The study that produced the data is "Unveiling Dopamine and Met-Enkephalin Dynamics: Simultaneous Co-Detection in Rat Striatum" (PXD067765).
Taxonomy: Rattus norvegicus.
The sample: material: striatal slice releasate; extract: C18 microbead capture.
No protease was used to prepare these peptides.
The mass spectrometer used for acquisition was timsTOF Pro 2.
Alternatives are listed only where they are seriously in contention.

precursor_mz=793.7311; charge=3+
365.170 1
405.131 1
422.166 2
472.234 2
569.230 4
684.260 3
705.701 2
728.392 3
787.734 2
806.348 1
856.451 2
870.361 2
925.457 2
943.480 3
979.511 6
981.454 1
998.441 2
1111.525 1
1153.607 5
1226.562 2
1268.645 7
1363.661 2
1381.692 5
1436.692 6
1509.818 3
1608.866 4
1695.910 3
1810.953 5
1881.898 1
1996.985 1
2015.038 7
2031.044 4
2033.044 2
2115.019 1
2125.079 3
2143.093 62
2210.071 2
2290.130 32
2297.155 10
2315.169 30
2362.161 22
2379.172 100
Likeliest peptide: VAAKKDDQSPLDIKVSDFGQM(+15.99)A (99%)
Modifications: oxidation on M21 | Theoretical neutral mass: 2378.1788 Da | Error: -3.1 ppm | Intensity explained: 78% | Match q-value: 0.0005 | Species: Rattus norvegicus | Precursor neutral mass: 2378.171 Da | Residues whose order the peaks leave open: V1-D7, P10-L11
Annotated peaks: 2379.172: p, 2143.093: b20, 2290.130: b21, 2015.038: b19, 1268.645: b12, 979.511: b18++, 1436.692: y13, 1810.953: b17, 1153.607: b11, 1381.692: b13, 1608.866: b15, 569.230: y5, 2125.079: b20-H2O, 728.392: b7, 1695.910: b16, 1509.818: b14, 943.480: b9, 684.260: y6, 472.234: b9++, 422.166: y4, 998.441: y9, 1226.562: y11, 856.451: b8, 787.734: p-H2O+++, 870.361: y8, 925.457: b9-H2O, 1111.525: y10, 981.454: y9-NH3, 405.131: y4-NH3, 1996.985: b19-H2O